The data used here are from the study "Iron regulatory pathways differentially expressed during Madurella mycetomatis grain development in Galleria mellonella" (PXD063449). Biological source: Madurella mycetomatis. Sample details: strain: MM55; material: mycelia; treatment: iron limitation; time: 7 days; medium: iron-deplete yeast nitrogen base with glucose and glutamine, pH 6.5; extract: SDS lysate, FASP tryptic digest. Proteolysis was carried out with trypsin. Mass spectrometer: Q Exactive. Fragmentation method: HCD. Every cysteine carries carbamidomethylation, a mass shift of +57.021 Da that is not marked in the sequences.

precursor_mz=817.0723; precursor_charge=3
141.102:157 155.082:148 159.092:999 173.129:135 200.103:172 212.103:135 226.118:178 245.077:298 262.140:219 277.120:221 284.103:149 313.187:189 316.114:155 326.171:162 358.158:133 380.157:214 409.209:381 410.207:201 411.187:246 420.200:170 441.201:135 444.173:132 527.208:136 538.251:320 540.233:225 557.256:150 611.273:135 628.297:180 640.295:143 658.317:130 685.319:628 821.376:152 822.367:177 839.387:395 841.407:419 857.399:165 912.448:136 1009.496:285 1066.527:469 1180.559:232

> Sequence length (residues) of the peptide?
Its length is 22 residues.

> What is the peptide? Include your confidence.
QAIDEAQTILWNGPAGVFEFDK
Confidence in the match: secure, 99%

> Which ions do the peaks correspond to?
{"155.082": "internal GP", "159.092": "imm. W", "200.103": "b2", "226.118": "internal GPA", "245.077": "internal DE", "262.140": "y2", "277.120": "internal FE", "313.187": "b3", "316.114": "internal DEA", "358.158": "internal IDE", "409.209": "y3", "410.207": "b4-H2O", "411.187": "b4-NH3", "444.173": "internal DEAQ", "538.251": "y4", "540.233": "b5-NH3", "557.256": "b5", "611.273": "b6-NH3", "628.297": "b6", "685.319": "y5", "839.387": "b8-H2O", "841.407": "y7", "857.399": "b8", "912.448": "y8", "1009.496": "y9", "1066.527": "y10", "1180.559": "y11"}